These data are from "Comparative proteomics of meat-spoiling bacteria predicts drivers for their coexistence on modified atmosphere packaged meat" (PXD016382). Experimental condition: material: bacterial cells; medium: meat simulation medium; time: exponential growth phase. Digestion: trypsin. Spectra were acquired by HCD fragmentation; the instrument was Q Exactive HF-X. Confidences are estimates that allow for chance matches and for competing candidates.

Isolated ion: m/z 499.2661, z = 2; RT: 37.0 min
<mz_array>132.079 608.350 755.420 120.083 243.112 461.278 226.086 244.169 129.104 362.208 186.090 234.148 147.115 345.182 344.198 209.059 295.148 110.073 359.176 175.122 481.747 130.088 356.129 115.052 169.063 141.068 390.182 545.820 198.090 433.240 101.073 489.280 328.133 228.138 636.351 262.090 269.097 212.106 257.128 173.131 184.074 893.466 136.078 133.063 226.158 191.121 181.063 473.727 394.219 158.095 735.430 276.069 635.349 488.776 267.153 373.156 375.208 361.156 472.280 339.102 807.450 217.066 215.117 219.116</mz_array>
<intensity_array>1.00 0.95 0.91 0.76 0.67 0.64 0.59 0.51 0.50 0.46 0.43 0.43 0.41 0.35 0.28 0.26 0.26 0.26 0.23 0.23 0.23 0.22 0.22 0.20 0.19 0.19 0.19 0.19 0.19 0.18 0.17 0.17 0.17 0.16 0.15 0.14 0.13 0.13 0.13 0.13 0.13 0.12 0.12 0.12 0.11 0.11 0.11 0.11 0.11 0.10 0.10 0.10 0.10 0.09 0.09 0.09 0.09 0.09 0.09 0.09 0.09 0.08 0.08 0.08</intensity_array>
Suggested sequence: NQFFVQSK - very strong
Modifications: none
Theoretical neutral mass: 996.5029 Da
Precursor error: +14.8 ppm
Bonds covered: 6 of 7
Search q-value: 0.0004
Protein: FAD-dependent oxidoreductase (CKN69_07200, A0A2R8A375)
Organism: Carnobacterium divergens
Neutral mass: 996.518 Da
What each peak is:
y1 +K: 147.115
y2 +S: 234.148
y3 +Q: 362.208
y4 +V: 461.278
y5 +F: 608.350
y6 +F: 755.420
b2 +NQ: 243.112
b3 +F: 390.182
y1-H2O: 129.104
y1-NH3: 130.088
y3-H2O: 344.198
y3-NH3: 345.182
y7-H2O^2: 433.240
b2-NH3: 226.086
b3-NH3: 373.156
a2: 215.117
internal VQ: 228.138
internal FF-CO: 267.153
internal FF: 295.148
internal FVQ: 375.208
internal FFV: 394.219
imm. Q: 101.073
imm. F: 120.083